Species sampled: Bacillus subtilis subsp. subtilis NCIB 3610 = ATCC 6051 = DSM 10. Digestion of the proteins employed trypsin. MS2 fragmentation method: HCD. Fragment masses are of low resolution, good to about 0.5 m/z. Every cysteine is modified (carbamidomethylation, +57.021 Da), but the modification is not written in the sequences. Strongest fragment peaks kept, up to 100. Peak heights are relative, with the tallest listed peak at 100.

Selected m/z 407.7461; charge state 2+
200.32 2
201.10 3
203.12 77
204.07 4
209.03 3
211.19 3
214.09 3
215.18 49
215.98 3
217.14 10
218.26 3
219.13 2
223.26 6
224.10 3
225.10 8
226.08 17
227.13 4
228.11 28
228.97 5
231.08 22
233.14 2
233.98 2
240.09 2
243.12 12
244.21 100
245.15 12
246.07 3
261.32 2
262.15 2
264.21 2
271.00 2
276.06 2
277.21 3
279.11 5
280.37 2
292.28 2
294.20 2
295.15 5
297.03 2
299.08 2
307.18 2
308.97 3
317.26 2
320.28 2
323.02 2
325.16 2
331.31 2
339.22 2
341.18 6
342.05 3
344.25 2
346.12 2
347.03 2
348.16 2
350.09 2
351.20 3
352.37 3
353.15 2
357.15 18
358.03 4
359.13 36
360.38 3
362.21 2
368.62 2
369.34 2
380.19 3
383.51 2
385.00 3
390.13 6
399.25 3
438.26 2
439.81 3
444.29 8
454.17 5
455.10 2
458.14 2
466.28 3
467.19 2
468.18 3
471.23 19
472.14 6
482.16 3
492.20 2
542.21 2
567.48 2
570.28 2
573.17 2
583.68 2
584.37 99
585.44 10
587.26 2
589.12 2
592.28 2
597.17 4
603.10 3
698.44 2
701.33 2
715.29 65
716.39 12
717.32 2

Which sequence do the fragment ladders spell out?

Charge 2+ and m/z 407.7461 put the neutral mass of the precursor at 813.478 Da.

y fragments, read from the C-terminus, starting with one water and one proton (19.018):
y2 244.21: +225.19 = a mass that would fit K/Q + P
y3 357.15: +112.94 = L/I
y4 471.23: +114.08 = N
y5 584.37: +113.14 = L/I
y6 715.29: +130.92 = M
From the last y ion to the intact peptide (MH+): 99.19 = V

b series from the N-terminal end, starting value H+ (1.007):
b2 231.08: +230.07 = a mass that would fit D + D, or E + T, or M + V
b4 458.14: +227.06 = a mass that would fit A + R, or K/Q + V, or L/I + N
Delta (MH+ - H2O - last b): 338.33 = an open gap

The steps fix VMLNL{225.19}, where a mass stands for residues that they leave open. L stands for leucine or isoleucine, which have the same mass.

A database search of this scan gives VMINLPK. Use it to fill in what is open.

PK weighs 225.148, for the gap of 225.19.
The peptide's calculated mass is 813.478 Da.

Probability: 95%
Fragment matches: 203.12 = a2; 226.08 = y2-H2O; 231.08 = b2; 244.21 = y2; 339.22 = y3-H2O; 357.15 = y3; 358.03 = y3 isotope; 458.14 = b4; 471.23 = y4; 472.14 = y4 isotope; 584.37 = y5; 585.44 = y5 isotope; 715.29 = y6; 716.39 = y6 isotope